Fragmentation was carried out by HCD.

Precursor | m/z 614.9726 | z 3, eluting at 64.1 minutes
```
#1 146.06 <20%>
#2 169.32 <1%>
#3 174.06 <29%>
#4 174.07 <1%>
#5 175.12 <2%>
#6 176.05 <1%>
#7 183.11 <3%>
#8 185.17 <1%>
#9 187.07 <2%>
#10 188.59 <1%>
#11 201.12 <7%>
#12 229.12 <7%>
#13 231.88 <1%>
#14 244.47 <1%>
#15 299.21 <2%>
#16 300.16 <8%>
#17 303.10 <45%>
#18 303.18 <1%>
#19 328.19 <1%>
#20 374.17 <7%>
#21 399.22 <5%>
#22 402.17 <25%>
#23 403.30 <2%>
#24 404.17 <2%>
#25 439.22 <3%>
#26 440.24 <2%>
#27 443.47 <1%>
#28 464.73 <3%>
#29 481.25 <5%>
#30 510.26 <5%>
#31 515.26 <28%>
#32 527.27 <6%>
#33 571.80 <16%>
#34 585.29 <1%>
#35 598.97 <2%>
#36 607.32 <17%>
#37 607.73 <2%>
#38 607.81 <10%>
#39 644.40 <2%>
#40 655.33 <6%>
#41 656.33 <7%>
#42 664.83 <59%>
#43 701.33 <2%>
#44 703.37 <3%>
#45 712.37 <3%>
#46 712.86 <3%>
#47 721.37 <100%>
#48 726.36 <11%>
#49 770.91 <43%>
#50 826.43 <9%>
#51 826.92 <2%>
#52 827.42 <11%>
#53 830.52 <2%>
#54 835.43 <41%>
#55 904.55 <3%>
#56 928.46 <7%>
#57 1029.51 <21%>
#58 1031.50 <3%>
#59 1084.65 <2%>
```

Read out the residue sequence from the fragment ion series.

The 3+ precursor ion, m/z 614.9726, has neutral mass 1841.896 Da.

Here is the y series, read from the C-terminus and starting from water plus a proton (19.018):
y1 175.12: +156.10 = R
y2 303.18: +128.06 = Q
y3 440.24: +137.06 = H
y4 527.27: +87.03 = S
y5 655.33: +128.06 = Q
y6 726.36: +71.03 = A
y7 827.42: +101.06 = T
y8 928.46: +101.04 = T
y9 1029.51: +101.05 = T
From the last y ion to the intact peptide (MH+): 813.39 = an unresolved gap

b ions read from the N-terminal end; the starting point is a proton (1.007):
b1 174.06: +173.05 = M with the terminal +42.01
b2 303.10: +129.04 = E
b3 402.17: +99.07 = V
b4 515.26: +113.09 = L/I
b(n) 701.33: +186.07 = possibly W, or A + D, or E + G (order not shown)

From b 701.33, y 1029.51 and the neutral mass: 113.07 = L/I

Putting the steps together: [+42.0106]-MEVL{186.07}LTTTAQSHQR. This is not a full sequence. Leu and Ile weigh the same, so both are written L.

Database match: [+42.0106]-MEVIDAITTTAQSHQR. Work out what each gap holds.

- DA: calculated 186.064, observed 186.07
The whole peptide comes to 1841.894 Da, against 1841.896 measured.

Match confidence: 0.99
Fragment ions:
146.06  a1
174.06  b1
175.12  y1
187.07  int. DA
201.12  int. EV-CO
229.12  int. EV
300.16  int. IDA
303.10  b2
303.18  y2
328.19  int. VID
374.17  a3
399.22  int. VIDA
402.17  b3
440.24  y3
464.73  y8++
481.25  y13+++
515.26  b4
527.27  y4
571.80  y10++
607.32  y11++
655.33  y5
656.33  y12-NH3++
664.83  y12++
701.33  b6
712.37  y13-H2O++
712.86  y13-NH3++
721.37  y13++
726.36  y6
770.91  y14++
826.43  y15-H2O++
826.92  y15-NH3++
827.42  y7
835.43  y15++
928.46  y8
1029.51  y9